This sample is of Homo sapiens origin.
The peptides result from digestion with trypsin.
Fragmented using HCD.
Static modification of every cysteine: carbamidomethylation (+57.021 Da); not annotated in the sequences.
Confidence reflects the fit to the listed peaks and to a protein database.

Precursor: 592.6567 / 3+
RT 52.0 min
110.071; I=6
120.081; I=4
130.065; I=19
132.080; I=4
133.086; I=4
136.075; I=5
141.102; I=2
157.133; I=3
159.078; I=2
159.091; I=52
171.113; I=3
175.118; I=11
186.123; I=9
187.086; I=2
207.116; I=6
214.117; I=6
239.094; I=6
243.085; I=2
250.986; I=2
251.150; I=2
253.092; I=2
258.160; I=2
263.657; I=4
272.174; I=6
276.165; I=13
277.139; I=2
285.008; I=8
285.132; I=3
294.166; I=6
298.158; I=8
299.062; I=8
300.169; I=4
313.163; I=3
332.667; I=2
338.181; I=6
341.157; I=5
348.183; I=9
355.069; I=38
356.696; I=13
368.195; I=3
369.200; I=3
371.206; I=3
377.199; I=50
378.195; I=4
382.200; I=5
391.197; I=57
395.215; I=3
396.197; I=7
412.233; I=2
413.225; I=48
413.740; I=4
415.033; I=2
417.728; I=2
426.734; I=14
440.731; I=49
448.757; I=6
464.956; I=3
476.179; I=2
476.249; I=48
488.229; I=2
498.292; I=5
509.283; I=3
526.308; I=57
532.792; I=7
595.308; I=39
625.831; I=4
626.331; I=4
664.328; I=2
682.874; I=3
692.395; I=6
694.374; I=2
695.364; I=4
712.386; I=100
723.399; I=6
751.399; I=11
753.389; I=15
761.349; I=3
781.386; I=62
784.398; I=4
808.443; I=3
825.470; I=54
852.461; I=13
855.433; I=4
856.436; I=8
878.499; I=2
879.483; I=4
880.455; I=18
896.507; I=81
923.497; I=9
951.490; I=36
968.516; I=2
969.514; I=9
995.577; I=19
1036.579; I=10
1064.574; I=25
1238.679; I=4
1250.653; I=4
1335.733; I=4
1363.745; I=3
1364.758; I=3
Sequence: RHFPGWVALWLHTR
ID confidence: 0.99
Modifications: none | Molecular formula: C86H122N26O16 | Monoisotopic mass: 1774.9532 Da | Explained intensity: 77% | Cleavages seen: 12 of 13 | From protein: DNA-binding protein REPIN1 (REPIN1, Q9BWE0) | Protein positions: 64-77 | Residues the ladder does not order: R1-H2
Assignments:
ion	m/z
y1+	175.118
y2+	276.165
y3+	413.225
y3++	207.116
y4+	526.308
y4++	263.657
y5+	712.386
y5++	356.696
y6+	825.470
y7+	896.507
y7++	448.757
y8+	995.577
y8++	498.292
y10+	1238.679
y11+	1335.733
b2+	294.166
b5+	595.308
b5++	298.158
b6+	781.386
b6++	391.197
b7+	880.455
b7++	440.731
b8+	951.490
b8++	476.249
b9+	1064.574
b9++	532.792
b10+	1250.653
b10++	625.831
b11+	1363.745
y3-H2O+	395.215
y3-NH3+	396.197
y4-NH3+	509.283
y5-H2O+	694.374
y5-NH3+	695.364
y5-NH3++	348.183
y6-NH3+	808.443
y7-H2O+	878.499
y7-NH3+	879.483
b2-NH3+	277.139
a6+	753.389
a7+	852.461
a8+	923.497
a9+	1036.579
internal VA	171.113
internal LH	251.150
internal LW-CO	272.174
internal HF	285.132
internal LW	300.169
internal PGW	341.157
internal ALW	371.206
internal FPGW	488.229
imm. H	110.071
imm. F	120.081
imm. W	159.091
b10++ isotope	626.331
b11+ isotope	1364.758